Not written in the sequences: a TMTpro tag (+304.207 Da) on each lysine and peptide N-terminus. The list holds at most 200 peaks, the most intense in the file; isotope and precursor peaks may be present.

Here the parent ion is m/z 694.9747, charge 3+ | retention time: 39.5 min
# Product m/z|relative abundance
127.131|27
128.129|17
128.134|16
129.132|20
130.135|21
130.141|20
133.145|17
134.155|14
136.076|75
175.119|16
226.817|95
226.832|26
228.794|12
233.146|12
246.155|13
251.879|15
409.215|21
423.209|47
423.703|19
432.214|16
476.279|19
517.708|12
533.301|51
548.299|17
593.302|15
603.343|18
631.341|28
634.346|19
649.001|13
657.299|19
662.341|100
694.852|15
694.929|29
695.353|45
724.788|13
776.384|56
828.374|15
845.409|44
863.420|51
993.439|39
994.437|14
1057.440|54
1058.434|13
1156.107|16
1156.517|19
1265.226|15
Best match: GNGENSYGGNGDM(+15.99)TYAR
ID confidence: 99%
Chemical formula: C78[13C]7H128N24[15N]2O33S
Matched intensity: 61%
Order not fixed by the main ion series: G1-N2, G8-D12, M13-T14
Fragment annotation: reporter ion 127.13, reporter ion 128.13, reporter ion 128.13, reporter ion 129.13, reporter ion 130.14, reporter ion 130.14, reporter ion 133.15, reporter ion 134.16, imm(Y) 136.08, y1+ 175.12, y2+ 246.16, y3+ 409.22, b2+ 476.28, b3+ 533.30, y5-CH4SO+ 593.30, a4+ 634.35, y5+ 657.30, b4+ 662.34, b5+ 776.38, b6-H2O+ 845.41, b6+ 863.42, y10-CH4SO+ 993.44, y10-CH4SO+ isotope 994.44, y10+ 1057.44, y10+ isotope 1058.43

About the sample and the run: For digestion, trypsin was used. Source instrument: Orbitrap Fusion Lumos.